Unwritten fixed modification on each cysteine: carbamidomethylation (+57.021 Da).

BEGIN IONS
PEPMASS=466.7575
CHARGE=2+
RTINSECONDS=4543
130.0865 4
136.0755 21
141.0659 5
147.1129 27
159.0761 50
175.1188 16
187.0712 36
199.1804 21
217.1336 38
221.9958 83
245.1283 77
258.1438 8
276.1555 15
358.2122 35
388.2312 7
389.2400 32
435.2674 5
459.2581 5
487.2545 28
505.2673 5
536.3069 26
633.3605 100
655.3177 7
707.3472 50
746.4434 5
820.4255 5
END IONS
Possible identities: {"DAIPFLEK": "99%"}
Modified residues: none
Elemental formula: C44H69N9O13
Precursor mass error: -1.1 ppm
Bond coverage: 6 of 7
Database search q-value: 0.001
Species: Cajanus cajan
Measured neutral mass: 931.500 Da
Identified fragments: 130.0865 is y(1)-NH3+; 147.1129 is y(1)+; 159.0761 is a(2)+; 187.0712 is b(2)+; 217.1336 is internal PF-CO; 245.1283 is internal PF; 258.1438 is y(2)-H2O+; 276.1555 is y(2)+; 358.2122 is internal IPF; 389.2400 is y(3)+; 487.2545 is internal PFLE; 536.3069 is y(4)+; 633.3605 is y(5)+; 746.4434 is y(6)+

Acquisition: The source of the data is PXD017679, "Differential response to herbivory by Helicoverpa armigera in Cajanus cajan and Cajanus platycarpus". Origin (species): Cajanus cajan. Leaf proteomes of pod borer susceptible Cajanus cajan and resistant wild relative Cajanus platycarpus are compared after Helicoverpa armigera herbivory. The design likely includes control and herbivore-fed leaves at time points such as 96 h. The sample: material: leaf. For digestion, trypsin was used. Data were collected on Q Exactive HF.